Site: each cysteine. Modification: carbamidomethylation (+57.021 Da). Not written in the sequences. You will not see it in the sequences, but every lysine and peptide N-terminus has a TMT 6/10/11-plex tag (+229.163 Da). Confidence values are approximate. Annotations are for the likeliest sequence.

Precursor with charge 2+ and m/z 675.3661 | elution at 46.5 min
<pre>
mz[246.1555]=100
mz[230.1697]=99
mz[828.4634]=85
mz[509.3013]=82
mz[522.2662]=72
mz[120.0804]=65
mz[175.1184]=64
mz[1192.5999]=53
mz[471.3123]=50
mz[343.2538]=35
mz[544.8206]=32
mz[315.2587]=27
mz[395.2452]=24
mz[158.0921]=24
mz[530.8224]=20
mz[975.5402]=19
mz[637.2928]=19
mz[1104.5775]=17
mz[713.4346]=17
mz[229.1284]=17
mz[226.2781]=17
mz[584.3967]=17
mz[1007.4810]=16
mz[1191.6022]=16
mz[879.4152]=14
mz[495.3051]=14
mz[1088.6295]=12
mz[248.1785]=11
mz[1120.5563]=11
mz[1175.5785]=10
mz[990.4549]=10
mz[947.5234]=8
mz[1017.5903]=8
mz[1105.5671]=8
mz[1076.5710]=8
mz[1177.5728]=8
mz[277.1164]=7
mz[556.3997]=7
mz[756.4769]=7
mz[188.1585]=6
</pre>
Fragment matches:
m/z 175.1184: y(1) +R
m/z 246.1555: y(2) +A
m/z 522.2662: y(4) +FE
m/z 637.2928: y(5) +D
m/z 879.4152: y(7) +IE
m/z 1007.4810: y(8) +Q
m/z 343.2538: b(1) +L
m/z 471.3123: b(2) +Q
m/z 584.3967: b(3) +I
m/z 713.4346: b(4) +E
m/z 828.4634: b(5) +D
m/z 975.5402: b(6) +F
m/z 1104.5775: b(7) +E
m/z 158.0921: y(1)-NH3
m/z 229.1284: y(2)-NH3
m/z 990.4549: y(8)-NH3
m/z 315.2587: a(1)
m/z 556.3997: a(3)
m/z 277.1164: int FE
m/z 120.0804: F immonium
m/z 230.1697: intact tag
Proposed peptides:
  LQIEDFEAR, probability 99%
PTMs: only the fixed ones | Formula: C57[13C]4H97N14[15N]O19 | Monoisotopic mass: 1348.7190 Da | Precursor error: -1.0 ppm | Bonds covered: 8 of 8 | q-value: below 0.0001 | Organism: Homo sapiens | Order taken from the database: none

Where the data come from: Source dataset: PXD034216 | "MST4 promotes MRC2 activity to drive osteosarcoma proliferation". Sample source (organism): Homo sapiens. Conditions of this sample: strain: SaOS-2; material: osteosarcoma cells; tmt mix: MST4 overexpression and empty vector control, three replicates each. Protease used: trypsin. These are HCD spectra acquired on Orbitrap Fusion.